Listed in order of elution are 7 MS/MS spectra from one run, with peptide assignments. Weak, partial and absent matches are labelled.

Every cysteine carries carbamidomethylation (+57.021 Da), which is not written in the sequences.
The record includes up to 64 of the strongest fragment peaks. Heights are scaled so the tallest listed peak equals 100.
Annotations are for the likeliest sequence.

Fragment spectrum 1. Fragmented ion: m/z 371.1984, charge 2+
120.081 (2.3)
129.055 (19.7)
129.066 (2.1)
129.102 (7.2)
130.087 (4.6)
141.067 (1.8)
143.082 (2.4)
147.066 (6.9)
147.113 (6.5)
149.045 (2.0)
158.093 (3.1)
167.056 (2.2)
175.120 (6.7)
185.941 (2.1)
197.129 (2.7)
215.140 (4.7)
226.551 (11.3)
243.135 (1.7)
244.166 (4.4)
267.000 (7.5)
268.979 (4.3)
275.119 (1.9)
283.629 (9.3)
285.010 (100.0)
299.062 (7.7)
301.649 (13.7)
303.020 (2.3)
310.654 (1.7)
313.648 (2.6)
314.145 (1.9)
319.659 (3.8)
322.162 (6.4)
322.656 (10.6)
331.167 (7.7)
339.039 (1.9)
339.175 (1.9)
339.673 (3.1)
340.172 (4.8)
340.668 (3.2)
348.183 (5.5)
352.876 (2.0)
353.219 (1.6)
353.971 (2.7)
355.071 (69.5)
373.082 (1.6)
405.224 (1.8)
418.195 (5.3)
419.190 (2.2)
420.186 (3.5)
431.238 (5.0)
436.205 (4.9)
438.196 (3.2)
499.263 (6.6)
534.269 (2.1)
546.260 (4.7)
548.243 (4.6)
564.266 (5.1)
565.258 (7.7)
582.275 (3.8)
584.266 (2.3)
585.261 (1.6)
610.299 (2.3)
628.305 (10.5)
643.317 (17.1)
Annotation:
147.11: y1
499.26: y5
628.31: y6
243.14: b2
129.10: y1-18
130.09: y1-17
610.30: y6-18
215.14: a2
Interpretation: LEGTHGK
ID confidence: 25%

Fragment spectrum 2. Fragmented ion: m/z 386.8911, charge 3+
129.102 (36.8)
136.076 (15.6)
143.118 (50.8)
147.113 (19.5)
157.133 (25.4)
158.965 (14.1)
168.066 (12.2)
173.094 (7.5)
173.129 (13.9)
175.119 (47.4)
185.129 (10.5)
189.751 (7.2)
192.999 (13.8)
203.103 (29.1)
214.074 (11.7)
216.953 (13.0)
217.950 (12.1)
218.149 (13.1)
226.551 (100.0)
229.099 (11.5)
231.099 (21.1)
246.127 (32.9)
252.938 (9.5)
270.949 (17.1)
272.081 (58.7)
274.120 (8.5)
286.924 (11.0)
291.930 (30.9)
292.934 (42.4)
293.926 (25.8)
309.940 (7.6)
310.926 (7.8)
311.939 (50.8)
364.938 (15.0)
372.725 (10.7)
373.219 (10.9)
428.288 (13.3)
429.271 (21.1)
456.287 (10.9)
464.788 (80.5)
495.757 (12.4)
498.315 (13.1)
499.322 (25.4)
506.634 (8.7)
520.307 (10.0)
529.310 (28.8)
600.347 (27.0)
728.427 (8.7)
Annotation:
175.12: y1
372.73: y6(2+)
429.27: y7(2+)
464.79: y8(2+)
529.31: y9(2+)
231.10: b2
498.32: y4-17
520.31: y9-18(2+)
203.10: a2
Interpretation: TEALTQALRR
ID confidence: 90%
Modified residues: none
Chemical formula: C48H87N17O16
Calculated mass: 1157.6517 Da
Bond coverage: 5 of 9
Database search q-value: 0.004
Stretches of unproven order: T5-R9

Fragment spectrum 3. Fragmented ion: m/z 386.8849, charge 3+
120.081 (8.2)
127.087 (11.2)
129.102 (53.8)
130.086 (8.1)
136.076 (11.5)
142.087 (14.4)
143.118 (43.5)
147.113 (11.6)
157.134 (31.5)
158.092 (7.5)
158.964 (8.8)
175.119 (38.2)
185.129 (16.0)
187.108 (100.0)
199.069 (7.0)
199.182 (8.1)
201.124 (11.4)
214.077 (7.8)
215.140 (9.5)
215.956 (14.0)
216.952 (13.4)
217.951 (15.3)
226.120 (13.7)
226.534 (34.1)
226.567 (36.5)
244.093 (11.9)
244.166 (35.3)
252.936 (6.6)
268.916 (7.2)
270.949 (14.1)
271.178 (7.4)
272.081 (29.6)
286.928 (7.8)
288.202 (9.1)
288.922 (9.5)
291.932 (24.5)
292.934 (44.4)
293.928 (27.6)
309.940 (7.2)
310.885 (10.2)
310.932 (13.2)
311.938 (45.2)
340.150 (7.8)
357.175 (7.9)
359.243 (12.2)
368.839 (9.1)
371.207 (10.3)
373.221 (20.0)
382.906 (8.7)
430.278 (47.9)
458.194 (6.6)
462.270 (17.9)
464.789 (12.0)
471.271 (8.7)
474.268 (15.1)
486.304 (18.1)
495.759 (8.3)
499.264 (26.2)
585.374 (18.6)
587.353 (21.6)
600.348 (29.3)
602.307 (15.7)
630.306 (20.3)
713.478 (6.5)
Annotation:
175.12: y1
288.20: y2
359.24: y3
430.28: y4
371.21: b3
499.26: b4
630.31: b5
158.09: y1-17
271.18: y2-17
120.08: b2-17(2+)
471.27: a4
602.31: a5
Interpretation: VRDQMVAALR
ID confidence: 95%
Modified residues: none
Chemical formula: C48H87N17O14S
Calculated mass: 1157.6339 Da
Bond coverage: 7 of 9
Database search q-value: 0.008
Stretches of unproven order: V1-D3

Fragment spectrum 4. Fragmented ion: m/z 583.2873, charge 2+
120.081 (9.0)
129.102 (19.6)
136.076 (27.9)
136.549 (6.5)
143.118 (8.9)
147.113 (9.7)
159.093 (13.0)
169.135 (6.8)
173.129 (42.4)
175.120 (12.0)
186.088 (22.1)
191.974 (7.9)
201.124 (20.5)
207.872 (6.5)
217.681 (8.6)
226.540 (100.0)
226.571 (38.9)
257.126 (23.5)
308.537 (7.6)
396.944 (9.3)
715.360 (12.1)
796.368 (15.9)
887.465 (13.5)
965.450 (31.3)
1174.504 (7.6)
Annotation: -
Interpretation: none found

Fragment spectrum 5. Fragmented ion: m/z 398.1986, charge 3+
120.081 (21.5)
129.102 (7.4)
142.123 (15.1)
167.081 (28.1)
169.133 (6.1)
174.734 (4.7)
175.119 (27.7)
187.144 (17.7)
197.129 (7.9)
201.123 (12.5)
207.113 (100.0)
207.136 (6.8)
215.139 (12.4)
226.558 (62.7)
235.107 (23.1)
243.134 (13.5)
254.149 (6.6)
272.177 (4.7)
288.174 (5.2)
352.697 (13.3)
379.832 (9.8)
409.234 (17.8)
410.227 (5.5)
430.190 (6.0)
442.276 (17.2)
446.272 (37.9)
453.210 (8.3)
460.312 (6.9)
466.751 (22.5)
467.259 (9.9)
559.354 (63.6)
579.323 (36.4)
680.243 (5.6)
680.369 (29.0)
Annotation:
175.12: y1
288.17: y4(2+)
352.70: y5(2+)
409.23: y6(2+)
466.75: y7(2+)
Interpretation: EMDIELMRR
ID confidence: 90%
Modified residues: none
Chemical formula: C48H85N15O16S2
Calculated mass: 1191.5740 Da
Bond coverage: 5 of 8
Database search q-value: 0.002
Stretches of unproven order: E1-M2, L6-R8

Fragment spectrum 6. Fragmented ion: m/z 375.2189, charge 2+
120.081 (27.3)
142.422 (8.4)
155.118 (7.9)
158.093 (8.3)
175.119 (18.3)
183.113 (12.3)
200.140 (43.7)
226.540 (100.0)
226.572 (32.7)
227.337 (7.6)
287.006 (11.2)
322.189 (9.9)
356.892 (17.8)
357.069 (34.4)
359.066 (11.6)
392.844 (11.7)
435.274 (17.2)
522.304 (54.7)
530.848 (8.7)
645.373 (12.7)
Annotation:
175.12: y1
322.19: y2
435.27: y3
522.30: y4
158.09: y1-17
200.14: a3
120.08: Imm-F
Interpretation: VGASLFR
ID confidence: 80%

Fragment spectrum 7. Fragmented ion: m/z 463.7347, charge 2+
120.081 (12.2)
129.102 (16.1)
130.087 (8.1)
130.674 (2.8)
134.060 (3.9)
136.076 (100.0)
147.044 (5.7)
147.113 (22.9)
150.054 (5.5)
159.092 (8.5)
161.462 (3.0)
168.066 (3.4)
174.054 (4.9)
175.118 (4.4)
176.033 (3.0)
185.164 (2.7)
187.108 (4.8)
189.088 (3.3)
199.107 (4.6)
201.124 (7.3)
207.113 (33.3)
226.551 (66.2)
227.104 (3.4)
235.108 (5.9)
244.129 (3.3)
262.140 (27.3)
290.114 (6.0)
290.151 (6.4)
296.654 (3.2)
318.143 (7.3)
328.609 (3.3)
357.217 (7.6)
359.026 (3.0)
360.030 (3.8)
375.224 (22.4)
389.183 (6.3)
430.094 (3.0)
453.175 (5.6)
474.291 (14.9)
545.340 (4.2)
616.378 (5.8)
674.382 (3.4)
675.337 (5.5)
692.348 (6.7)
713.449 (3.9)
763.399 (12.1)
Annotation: -
Interpretation: none found

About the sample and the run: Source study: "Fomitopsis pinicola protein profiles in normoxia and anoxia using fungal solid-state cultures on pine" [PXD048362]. This sample is of Fomitopsis pinicola origin. Cleavage enzyme: trypsin. Tandem mass spectra were obtained on Orbitrap Exploris 480.